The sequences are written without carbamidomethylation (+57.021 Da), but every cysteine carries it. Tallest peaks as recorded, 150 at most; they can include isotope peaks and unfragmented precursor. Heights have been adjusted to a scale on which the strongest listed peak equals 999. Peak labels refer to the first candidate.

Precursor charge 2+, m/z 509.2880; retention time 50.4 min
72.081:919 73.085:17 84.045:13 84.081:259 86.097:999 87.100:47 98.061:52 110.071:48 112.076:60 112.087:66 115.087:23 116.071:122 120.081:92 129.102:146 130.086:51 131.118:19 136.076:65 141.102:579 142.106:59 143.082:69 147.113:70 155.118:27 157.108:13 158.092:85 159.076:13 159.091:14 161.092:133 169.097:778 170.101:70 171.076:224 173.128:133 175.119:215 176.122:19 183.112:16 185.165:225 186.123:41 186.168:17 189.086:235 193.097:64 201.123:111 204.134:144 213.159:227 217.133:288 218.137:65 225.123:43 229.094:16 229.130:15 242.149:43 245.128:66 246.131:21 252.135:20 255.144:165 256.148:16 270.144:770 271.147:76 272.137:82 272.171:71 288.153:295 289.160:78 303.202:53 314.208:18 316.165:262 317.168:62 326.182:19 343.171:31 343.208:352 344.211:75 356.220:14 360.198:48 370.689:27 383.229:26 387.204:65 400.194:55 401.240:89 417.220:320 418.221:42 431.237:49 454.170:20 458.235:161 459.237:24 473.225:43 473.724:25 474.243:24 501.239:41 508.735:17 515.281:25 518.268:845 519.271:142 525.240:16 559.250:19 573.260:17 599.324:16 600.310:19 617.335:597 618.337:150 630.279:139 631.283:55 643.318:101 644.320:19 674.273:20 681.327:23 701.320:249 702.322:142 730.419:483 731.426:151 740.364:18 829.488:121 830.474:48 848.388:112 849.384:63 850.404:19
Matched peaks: y1 +R 175.119 | y4 +AGG 360.198 | y5 +G 417.220 | y6 +T 518.268 | y7 +V 617.335 | y8 +L 730.419 | y9 +V 829.488 | b2 +ST 189.086 | b3 +V 288.153 | b4 +L 401.240 | y1-H2O 157.108 | y1-NH3 158.092 | y3-NH3 272.137 | y4-NH3 343.171 | y5-NH3 400.194 | y6-NH3 501.239 | y7-H2O 599.324 | y7-NH3 600.310 | b2-H2O 171.076 | b3-H2O 270.144 | b4-H2O 383.229 | a2 161.092 | TG internal 159.076 | TV-CO internal 173.128 | TV-H2O internal 183.112 | VL-CO internal 185.165 | TV internal 201.123 | VL internal 213.159 | TVL internal 314.208 | V immonium 72.081 | L/I immonium 86.097 | R-NH3 immonium 112.087 | V immonium isotope 73.085 | L/I immonium isotope 87.100 | y1 isotope 176.122 | VL-CO internal isotope 186.168 | b3-H2O isotope 271.147 | b3 isotope 289.160 | y5 isotope 418.221 | y6 isotope 519.271 | y7 isotope 618.337 | y8 isotope 731.426
Best hit: STVLVTGAGGR 99%
Mods: none
Calculated monoisotopic mass: 1016.5615 Da
Mass error: -0.0 ppm
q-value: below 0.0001
Measured neutral mass: 1016.561 Da
Order not fixed by the main ion series: S1-T2, A8-G10

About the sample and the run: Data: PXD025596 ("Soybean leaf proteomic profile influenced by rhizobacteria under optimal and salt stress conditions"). The sample originates from Glycine max. Experimental condition: material: leaf; setting: growth chamber, vermiculite; time: 28 days after planting. Peptides were generated by digestion with trypsin. The experiment used Q Exactive HF as its mass spectrometer.